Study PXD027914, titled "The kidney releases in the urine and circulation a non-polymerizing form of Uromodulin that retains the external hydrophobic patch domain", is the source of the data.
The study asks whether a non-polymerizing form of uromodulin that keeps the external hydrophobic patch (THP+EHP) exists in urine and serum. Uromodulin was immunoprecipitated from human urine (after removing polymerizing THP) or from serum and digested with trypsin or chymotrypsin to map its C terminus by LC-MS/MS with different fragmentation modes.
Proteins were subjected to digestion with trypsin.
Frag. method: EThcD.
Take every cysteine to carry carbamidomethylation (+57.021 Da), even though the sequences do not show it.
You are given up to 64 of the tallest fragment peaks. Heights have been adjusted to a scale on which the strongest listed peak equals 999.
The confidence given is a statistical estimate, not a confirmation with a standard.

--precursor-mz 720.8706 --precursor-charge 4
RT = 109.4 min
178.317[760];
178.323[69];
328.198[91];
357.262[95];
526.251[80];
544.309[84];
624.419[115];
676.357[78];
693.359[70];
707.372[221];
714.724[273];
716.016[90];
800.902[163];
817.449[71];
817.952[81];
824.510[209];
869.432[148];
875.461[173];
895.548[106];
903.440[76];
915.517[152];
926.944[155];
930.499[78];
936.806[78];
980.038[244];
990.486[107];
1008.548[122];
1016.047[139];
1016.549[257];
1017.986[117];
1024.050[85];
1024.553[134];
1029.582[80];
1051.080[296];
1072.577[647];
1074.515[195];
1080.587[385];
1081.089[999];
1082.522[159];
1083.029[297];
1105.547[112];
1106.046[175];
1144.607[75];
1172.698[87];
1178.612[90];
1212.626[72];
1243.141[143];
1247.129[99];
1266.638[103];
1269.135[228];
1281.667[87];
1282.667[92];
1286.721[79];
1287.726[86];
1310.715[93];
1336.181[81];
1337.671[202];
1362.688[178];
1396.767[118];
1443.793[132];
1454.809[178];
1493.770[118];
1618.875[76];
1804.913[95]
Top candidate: HGWQSTHTAVEVLHHDLPFLVDSVR
Match confidence: fairly high, 90%
Runners-up: none found
Precursor mass error: +2.3 ppm
Intensity explained: 21%
Backbone bonds with an ion: 7 of 24
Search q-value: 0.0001
Peak labels:
178.317[760] <unassigned>;
178.323[69] <unassigned>;
328.198[91] <unassigned>;
357.262[95] <unassigned>;
526.251[80] <c4>;
544.309[84] <unassigned>;
624.419[115] <unassigned>;
676.357[78] <unassigned>;
693.359[70] <unassigned>;
707.372[221] <unassigned>;
714.724[273] <unassigned>;
716.016[90] <unassigned>;
800.902[163] <c14²⁺>;
817.449[71] <y7-H2O>;
817.952[81] <unassigned>;
824.510[209] <unassigned>;
869.432[148] <c15²⁺>;
875.461[173] <unassigned>;
895.548[106] <unassigned>;
903.440[76] <unassigned>;
915.517[152] <unassigned>;
926.944[155] <c16²⁺>;
930.499[78] <unassigned>;
936.806[78] <unassigned>;
980.038[244] <unassigned>;
990.486[107] <unassigned>;
1008.548[122] <unassigned>;
1016.047[139] <z18²⁺>;
1016.549[257] <z18²⁺+i>;
1017.986[117] <unassigned>;
1024.050[85] <y18²⁺>;
1024.553[134] <y18²⁺+i>;
1029.582[80] <z9>;
1051.080[296] <unassigned>;
1072.577[647] <unassigned>;
1074.515[195] <unassigned>;
1080.587[385] <unassigned>;
1081.089[999] <unassigned>;
1082.522[159] <unassigned>;
1083.029[297] <unassigned>;
1105.547[112] <c19²⁺>;
1106.046[175] <c19²⁺+i>;
1144.607[75] <z10>;
1172.698[87] <unassigned>;
1178.612[90] <z21²⁺>;
1212.626[72] <unassigned>;
1243.141[143] <unassigned>;
1247.129[99] <unassigned>;
1266.638[103] <unassigned>;
1269.135[228] <c22²⁺>;
1281.667[87] <z11>;
1282.667[92] <z11+i>;
1286.721[79] <unassigned>;
1287.726[86] <unassigned>;
1310.715[93] <unassigned>;
1336.181[81] <unassigned>;
1337.671[202] <unassigned>;
1362.688[178] <unassigned>;
1396.767[118] <unassigned>;
1443.793[132] <unassigned>;
1454.809[178] <unassigned>;
1493.770[118] <unassigned>;
1618.875[76] <unassigned>;
1804.913[95] <unassigned>